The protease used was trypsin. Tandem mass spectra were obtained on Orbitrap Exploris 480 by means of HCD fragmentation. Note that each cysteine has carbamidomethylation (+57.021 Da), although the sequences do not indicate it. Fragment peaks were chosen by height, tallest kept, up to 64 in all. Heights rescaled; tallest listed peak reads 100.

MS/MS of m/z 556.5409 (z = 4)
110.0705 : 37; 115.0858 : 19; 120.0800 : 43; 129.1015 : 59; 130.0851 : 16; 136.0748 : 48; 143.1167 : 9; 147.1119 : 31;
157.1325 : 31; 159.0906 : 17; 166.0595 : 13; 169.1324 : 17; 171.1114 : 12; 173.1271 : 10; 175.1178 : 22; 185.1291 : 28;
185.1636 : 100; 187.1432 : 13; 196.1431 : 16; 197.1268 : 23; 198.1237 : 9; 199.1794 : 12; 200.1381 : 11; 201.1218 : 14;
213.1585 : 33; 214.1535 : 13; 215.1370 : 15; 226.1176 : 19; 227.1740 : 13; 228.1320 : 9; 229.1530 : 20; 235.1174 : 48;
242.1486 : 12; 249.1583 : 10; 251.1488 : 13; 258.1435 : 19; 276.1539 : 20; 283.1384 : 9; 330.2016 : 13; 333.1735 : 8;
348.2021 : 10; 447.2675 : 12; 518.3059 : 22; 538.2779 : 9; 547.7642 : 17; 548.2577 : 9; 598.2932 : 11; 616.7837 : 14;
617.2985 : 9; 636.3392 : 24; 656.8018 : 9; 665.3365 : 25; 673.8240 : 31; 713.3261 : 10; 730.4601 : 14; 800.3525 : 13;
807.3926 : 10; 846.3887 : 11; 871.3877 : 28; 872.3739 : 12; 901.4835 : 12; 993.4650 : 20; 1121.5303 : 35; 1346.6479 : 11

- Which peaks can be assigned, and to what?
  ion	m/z
H immonium	110.07
y1-18	129.10
y1-17	130.09
Y immonium	136.07
y1	147.11
W immonium	159.09
a2	185.16
b2	213.16
y2-18	258.14
y2	276.15
int. PQG	283.14
int. IPH	348.20
b4	447.27
int. PHLVA	518.31
y10-17^2	616.78
int. PHLVAM[+15.9949]	665.34
y11^2	673.82
b7	730.46
y6	807.39
y7	993.47
y9	1121.53
y11	1346.65

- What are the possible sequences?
  VIPHLVAM[+15.9949]PQGAWYRPDEK
Est. probability: 0.99
Other candidates: n/a

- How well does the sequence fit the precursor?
  Referenced to the computed m/z of 556.5399, the error is +1.7 ppm.